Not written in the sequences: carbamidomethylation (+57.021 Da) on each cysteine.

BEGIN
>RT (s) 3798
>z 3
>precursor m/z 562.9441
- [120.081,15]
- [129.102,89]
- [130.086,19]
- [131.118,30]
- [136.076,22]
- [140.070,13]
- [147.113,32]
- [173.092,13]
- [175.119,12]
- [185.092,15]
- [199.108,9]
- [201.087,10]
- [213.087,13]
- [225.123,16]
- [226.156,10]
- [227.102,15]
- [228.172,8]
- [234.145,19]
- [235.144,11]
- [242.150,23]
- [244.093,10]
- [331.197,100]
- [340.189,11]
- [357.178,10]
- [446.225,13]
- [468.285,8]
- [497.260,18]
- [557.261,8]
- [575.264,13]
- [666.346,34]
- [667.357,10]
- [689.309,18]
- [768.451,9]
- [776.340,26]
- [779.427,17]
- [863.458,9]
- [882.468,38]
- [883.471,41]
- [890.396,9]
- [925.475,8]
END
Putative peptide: ETVKPELNSNEDPSK
Confidence: very high, 99%
Modifications: none
Elemental formula: C70H115N19O29
Calculated monoisotopic mass: 1685.8108 Da
Bonds covered: 7 of 14
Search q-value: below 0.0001
Peak annotations: 129.102: y1-H2O | 130.086: y1-NH3 | 147.113: y1 | 213.087: b2-H2O | 234.145: y2 | 331.197: y3 | 340.189: int PEL | 357.178: int ELN | 446.225: y4 | 468.285: int KPEL | 557.261: p-NH3^3+ | 575.264: y5 | 666.346: b6-H2O | 689.309: y6 | 776.340: y7 | 779.427: b7-H2O

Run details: Origin (species): Trichoplax sp. H2. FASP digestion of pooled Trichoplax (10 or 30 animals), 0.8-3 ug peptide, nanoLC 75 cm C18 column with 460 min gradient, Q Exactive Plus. Sample details: material: whole animals. The protease used was trypsin. Fragmentation | HCD.